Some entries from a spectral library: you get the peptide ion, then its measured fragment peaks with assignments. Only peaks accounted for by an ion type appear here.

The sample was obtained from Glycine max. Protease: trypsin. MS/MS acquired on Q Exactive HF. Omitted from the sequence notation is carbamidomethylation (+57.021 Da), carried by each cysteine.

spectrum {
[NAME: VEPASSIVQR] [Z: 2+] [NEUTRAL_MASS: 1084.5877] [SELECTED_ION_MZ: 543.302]
Peak m/z|Abund|Annotation
84.045|2|Imm-E-H2O
86.097|13|Imm-L/I
102.055|12|Imm-E
112.087|2|Imm-R-NH3
141.102|71|int(PA-CO)
169.097|62|int(PA)
175.119|24|y1
201.123|83|a2
229.118|38|b2
238.118|2|int(PAS-H2O)
256.129|13|int(PAS)
286.151|7|y2-NH3
303.177|8|y2
343.160|5|int(PASS)
385.218|2|y3-NH3
402.246|20|y3
420.239|8|y8-H2O^2
428.252|2|int(SIVQ)
429.245|30|y8^2
456.246|2|int(PASSI)
515.332|11|y4
555.314|2|int(PASSIV)
602.360|23|y5
671.378|3|y6-H2O
689.393|100|y6
743.398|2|y7-NH3
760.430|67|y7
839.471|2|y8-H2O
857.484|94|y8
968.506|2|y9-H2O
}
Certainty: secure, 99%

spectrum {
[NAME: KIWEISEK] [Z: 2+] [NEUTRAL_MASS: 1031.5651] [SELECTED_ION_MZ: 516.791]
Peak m/z|Abund|Annotation
84.045|4|Imm-E-H2O
84.081|100|Imm-K-NH3
86.097|58|Imm-L/I
101.108|9|a1
102.055|6|Imm-E
129.102|98|y1-H2O
130.086|13|y1-NH3
147.113|20|y1
159.091|7|Imm-W
214.191|3|a2
224.176|4|b2-H2O
225.159|3|b2-NH3
242.186|4|b2
258.145|5|y2-H2O
276.154|5|y2
312.155|4|int(EIS-H2O)
330.166|2|int(EIS)
345.177|2|y3-H2O
363.187|19|y3
429.213|8|int(IWE)
476.272|13|y4
587.300|2|y5-H2O
605.313|7|y5
773.382|1|y6-H2O
774.365|2|y6-NH3
791.392|25|y6
904.475|7|y7
}
Certainty: secure, 99%

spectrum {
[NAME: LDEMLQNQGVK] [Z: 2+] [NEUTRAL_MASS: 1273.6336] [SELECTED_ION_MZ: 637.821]
Peak m/z|Abund|Annotation
102.055|31|Imm-E
129.102|30|y1-H2O
130.087|19|y1-NH3
147.113|33|y1
201.123|59|a2
229.118|100|b2
303.204|29|y3
340.149|10|b3-H2O
358.160|65|b3
376.118|24|int(DEM)
414.234|14|y4-NH3
431.261|12|y4
459.247|10|y8^2
489.200|10|b4
545.304|41|y5
656.338|28|y6-NH3
673.362|40|y6
786.447|62|y7
917.487|75|y8
1046.528|54|y9
1161.549|17|y10
}
Certainty: probable, 90%